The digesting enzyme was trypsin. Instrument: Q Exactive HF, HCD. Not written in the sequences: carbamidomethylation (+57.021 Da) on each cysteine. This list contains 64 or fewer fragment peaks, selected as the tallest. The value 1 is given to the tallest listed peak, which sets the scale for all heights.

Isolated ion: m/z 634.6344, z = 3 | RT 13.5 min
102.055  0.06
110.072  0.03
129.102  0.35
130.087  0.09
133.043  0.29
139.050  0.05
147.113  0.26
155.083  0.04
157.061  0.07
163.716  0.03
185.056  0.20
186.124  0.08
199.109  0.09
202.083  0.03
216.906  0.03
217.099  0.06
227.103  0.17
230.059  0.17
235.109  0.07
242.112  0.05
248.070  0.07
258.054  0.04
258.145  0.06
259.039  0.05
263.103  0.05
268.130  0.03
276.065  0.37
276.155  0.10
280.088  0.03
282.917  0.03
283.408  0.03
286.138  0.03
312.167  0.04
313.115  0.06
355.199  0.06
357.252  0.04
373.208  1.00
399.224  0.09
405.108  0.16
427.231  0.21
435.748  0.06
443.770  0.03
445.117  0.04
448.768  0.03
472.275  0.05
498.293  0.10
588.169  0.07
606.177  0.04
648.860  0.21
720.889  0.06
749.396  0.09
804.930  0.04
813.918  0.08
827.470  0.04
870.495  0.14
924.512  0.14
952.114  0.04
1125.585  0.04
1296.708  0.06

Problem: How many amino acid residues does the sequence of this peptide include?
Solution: Peptide length = 19 residues.

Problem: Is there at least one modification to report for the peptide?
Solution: Nope.

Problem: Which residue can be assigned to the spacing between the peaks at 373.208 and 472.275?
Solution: The gap comes to 99.067. The residue that fits is valine (V), residue mass 99.068.

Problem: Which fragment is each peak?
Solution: 147.11 -> y1 +K, 276.16 -> y2 +E, 373.21 -> y3 +P, 472.28 -> y4 +V, 870.50 -> y8, 435.75 -> y8++, 1296.71 -> y13, 648.86 -> y13++, 720.89 -> y15++ +GS, 749.40 -> y16++ +G, 813.92 -> y17++ +E, 276.07 -> b2 +CD, 405.11 -> b3 +E, 606.18 -> b6 +GGS, 129.10 -> y1-H2O, 130.09 -> y1-NH3, 258.15 -> y2-H2O, 355.20 -> y3-H2O, 427.23 -> y8-NH3++, 258.05 -> b2-H2O, 588.17 -> b6-H2O, 133.04 -> a1, 248.07 -> a2, 155.08 -> int. PG, 186.12 -> int. GK, 199.11 -> int. PE-CO, 202.08 -> int. GGS, 227.10 -> int. PE, 242.11 -> int. GSP, 268.13 -> int. PST-H2O, 286.14 -> int. PST, 399.22 -> int. PSTL, 498.29 -> int. PSTLV, 102.06 -> imm E

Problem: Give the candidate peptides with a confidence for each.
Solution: CDEGGSPGSGKPSTLVPEK
Confidence: 99%